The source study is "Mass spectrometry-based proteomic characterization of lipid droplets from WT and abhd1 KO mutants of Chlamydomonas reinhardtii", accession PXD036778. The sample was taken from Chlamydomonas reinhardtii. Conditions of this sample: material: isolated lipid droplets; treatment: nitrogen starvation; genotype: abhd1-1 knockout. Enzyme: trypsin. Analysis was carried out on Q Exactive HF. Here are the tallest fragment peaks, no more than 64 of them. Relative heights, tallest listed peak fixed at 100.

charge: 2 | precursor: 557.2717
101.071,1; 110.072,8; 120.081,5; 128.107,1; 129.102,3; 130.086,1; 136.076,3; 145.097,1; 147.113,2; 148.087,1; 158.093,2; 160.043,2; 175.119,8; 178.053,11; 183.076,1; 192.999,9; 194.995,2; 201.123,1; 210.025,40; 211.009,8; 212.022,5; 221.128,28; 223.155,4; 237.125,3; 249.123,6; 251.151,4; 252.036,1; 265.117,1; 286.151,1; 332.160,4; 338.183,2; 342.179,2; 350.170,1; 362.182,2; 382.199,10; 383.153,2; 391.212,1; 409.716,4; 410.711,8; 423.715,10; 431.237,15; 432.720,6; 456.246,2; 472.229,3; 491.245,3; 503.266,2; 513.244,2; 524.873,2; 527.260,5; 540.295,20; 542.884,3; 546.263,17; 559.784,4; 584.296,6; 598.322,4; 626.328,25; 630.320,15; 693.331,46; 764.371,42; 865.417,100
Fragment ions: 101.071 -> imm Q, 120.081 -> imm F, 158.093 -> y1-NH3, 175.119 -> y1, 221.128 -> a2, 249.123 -> b2, 286.151 -> y2-NH3, 332.160 -> b3-H2O, 350.170 -> b3, 431.237 -> y3, 546.263 -> y4, 693.331 -> y5, 764.371 -> y6, 865.417 -> y7
Rank 1: TFTAFDQQR, probability 0.99
Chemical formula: C49H72N14O16 | Backbone bonds with an ion: 6 of 8 | Stretches of unproven order: T1-F2